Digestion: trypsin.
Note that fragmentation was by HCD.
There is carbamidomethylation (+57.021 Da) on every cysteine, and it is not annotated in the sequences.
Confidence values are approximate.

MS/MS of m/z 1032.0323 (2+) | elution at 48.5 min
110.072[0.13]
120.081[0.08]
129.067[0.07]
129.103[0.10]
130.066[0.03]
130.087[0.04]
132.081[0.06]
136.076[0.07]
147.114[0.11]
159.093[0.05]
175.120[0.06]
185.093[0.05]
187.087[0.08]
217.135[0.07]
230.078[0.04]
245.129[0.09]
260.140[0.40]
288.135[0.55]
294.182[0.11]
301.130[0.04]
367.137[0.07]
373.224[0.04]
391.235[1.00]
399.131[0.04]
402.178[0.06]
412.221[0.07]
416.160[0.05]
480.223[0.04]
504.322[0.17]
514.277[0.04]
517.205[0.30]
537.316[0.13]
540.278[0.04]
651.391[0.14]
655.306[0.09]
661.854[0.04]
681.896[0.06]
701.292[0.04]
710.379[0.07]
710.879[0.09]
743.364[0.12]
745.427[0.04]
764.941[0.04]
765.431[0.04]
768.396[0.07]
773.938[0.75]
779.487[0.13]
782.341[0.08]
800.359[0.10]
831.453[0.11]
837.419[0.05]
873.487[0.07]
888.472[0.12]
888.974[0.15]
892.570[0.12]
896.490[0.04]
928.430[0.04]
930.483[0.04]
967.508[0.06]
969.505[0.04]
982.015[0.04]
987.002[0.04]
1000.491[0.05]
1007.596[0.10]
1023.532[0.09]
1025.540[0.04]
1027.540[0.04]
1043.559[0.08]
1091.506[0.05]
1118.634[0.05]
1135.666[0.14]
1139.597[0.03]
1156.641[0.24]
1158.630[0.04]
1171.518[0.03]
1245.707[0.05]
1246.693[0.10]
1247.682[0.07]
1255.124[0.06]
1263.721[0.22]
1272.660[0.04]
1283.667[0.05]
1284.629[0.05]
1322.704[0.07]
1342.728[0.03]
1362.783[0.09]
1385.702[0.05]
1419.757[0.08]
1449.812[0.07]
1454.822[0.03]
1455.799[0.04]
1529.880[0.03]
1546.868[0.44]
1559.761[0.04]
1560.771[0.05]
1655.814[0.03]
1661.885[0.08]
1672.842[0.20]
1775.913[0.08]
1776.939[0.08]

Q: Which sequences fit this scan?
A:
#1 TWNDPSVQQDIKFLPFK (0.99)

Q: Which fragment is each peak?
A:
immonium F: 120.081
y1-18: 129.103
y1-17: 130.087
y1: 147.114
immonium W: 159.093
int(PS): 185.093
int(PF-28): 217.135
int(ND): 230.078
int(PF): 245.129
a2: 260.140
b2: 288.135
y2: 294.182
int(WN): 301.130
y3-18: 373.224
y3: 391.235
b3: 402.178
int(PSVQ): 412.221
int(WND): 416.160
y4: 504.322
b4: 517.205
int(PSVQQ): 540.278
y5: 651.391
int(PSVQQD): 655.306
y11(2+): 681.896
b6: 701.292
y13-18(2+): 764.941
y13-17(2+): 765.431
y13(2+): 773.938
y6: 779.487
b7-18: 782.341
b7: 800.359
y14(2+): 831.453
y15(2+): 888.472
y15(2+) isotope: 888.974
y7: 892.570
b8: 928.430
y8: 1007.596
prec-17(2+): 1023.532
y9-17: 1118.634
y9: 1135.666
b10: 1171.518
y10-18: 1245.707
y10-17: 1246.693
y10: 1263.721
y11: 1362.783
y12: 1449.812
y13: 1546.868
b13: 1559.761
b13 isotope: 1560.771
b14-17: 1655.814
y14: 1661.885
b14: 1672.842

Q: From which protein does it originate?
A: Endoplasmic reticulum chaperone BiP (HSPA5, P11021), residues 102 to 118.

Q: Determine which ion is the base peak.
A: Ion y3 is the peak at m/z 391.235: the last 3 residues (PFK), charge 1+.

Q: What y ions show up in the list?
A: y1, y2, y3, y4, y5, y6, y7, y8, y9, y10, y11, y12, y13, y14 and y15.